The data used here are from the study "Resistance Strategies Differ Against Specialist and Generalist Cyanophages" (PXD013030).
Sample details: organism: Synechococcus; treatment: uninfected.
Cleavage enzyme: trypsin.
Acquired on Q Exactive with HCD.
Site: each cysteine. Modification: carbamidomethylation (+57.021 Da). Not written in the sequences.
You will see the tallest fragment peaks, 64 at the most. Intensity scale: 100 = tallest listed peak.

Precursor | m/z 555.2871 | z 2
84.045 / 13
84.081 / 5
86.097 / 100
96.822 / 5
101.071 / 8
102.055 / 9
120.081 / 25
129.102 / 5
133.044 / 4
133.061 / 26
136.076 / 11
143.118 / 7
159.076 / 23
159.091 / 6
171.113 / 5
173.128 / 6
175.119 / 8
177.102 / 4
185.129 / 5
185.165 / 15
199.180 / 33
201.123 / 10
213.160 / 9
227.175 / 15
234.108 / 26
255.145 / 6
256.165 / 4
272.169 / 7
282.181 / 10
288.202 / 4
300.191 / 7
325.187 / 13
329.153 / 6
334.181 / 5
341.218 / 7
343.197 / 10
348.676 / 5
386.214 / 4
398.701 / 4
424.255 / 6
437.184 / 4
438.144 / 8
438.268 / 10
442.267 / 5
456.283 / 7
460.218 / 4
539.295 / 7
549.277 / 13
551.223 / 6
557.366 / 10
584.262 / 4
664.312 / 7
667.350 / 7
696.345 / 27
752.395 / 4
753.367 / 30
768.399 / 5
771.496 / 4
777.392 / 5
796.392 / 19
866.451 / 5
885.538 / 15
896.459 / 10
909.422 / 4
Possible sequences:
#1 LINYCLVTGG, 99%
Molecular formula: C49H80N12O15S | Precursor error: +0.9 ppm | Intensity explained: 36% | Backbone bonds with an ion: 6 of 9 | Order not shown by the fragments: Y4-C5
Peak identities: 86.10 [Imm-L/I], 133.04 [Imm-C(cam)], 133.06 [y2], 136.08 [Imm-Y], 199.18 [a2], 227.18 [b2], 234.11 [y3], 341.22 [b3], 437.18 [internal-YCL], 438.14 [internal-NYC], 551.22 [internal-INYC], 664.31 [b5], 777.39 [b6]